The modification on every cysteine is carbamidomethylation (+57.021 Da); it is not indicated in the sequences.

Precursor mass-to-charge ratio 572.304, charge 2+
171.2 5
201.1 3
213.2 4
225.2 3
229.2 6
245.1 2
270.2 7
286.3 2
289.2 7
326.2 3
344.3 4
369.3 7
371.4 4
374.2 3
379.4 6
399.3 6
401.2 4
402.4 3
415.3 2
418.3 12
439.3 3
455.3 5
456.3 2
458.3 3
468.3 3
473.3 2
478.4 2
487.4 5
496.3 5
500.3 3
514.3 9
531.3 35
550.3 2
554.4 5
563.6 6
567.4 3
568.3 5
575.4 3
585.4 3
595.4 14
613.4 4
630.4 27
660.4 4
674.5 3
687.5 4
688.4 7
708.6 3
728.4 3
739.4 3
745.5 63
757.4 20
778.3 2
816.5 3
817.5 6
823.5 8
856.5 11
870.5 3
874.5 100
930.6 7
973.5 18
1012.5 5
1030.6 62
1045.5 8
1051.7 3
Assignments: {"289.2": "y2", "418.3": "y3", "531.3": "y4", "630.4": "y5", "745.5": "y6", "874.5": "y7", "973.5": "y8", "1030.6": "y9", "171.2": "b2", "270.2": "b3", "399.3": "b4", "514.3": "b5", "401.2": "y3-NH3", "728.4": "y6-NH3", "856.5": "y7-H2O", "1012.5": "y9-H2O", "496.3": "b5-H2O", "595.4": "b6-H2O", "371.4": "a4", "585.4": "a6"}
Interpretation: LGVEDVLENR [0.99]
Calculated mass: 1142.5932 Da
Backbone bonds with an ion: 8 of 9
Neutral mass: 1142.593 Da

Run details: The protease here was trypsin. The measurements were made on Orbitrap Fusion Lumos. Low-resolution MS/MS; allow 0.5 m/z on fragment masses.